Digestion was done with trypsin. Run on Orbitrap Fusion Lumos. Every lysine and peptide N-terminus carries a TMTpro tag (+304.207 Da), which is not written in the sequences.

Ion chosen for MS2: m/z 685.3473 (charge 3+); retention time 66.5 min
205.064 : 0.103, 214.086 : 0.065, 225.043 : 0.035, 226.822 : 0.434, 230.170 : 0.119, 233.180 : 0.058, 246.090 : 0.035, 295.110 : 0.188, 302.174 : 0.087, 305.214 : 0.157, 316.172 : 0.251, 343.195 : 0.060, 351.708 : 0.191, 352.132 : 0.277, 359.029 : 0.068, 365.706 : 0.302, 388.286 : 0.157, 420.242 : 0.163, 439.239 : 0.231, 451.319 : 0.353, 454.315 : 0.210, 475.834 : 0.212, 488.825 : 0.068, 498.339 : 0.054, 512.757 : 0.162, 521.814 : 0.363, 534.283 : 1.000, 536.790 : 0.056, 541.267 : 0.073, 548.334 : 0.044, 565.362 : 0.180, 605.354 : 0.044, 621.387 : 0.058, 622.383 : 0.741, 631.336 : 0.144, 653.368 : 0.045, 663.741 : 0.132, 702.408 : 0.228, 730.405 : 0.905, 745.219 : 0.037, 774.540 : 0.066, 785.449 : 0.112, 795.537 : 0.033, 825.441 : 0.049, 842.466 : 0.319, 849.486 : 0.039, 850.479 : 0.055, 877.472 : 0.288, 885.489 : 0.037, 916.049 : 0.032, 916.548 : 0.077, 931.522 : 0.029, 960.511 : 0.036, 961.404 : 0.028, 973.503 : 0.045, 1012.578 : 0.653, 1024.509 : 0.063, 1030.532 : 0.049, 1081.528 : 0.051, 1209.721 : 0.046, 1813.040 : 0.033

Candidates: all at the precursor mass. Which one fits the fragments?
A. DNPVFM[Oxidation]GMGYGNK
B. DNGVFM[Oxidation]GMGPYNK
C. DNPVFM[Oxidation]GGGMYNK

Answer: A

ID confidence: 99%
Interpreted peaks:
y1 451.319
y2 565.362
y3 622.383
y4 785.449
y5 842.466
y6 973.503
y7 1030.532
b1 420.242
b2 534.283
b3 631.336
b4 730.405
b5 877.472
b6 1024.509
b7 1081.528
y2-NH3 548.334
y3-NH3 605.354
y5-NH3 825.441
b6-CH4SO 960.511
a4 702.408
int. M[Oxidation]G 205.064
int. GMG 246.090
int. FM[Oxidation] 295.110
int. FM[Oxidation]G 352.132
cleaved tag 305.214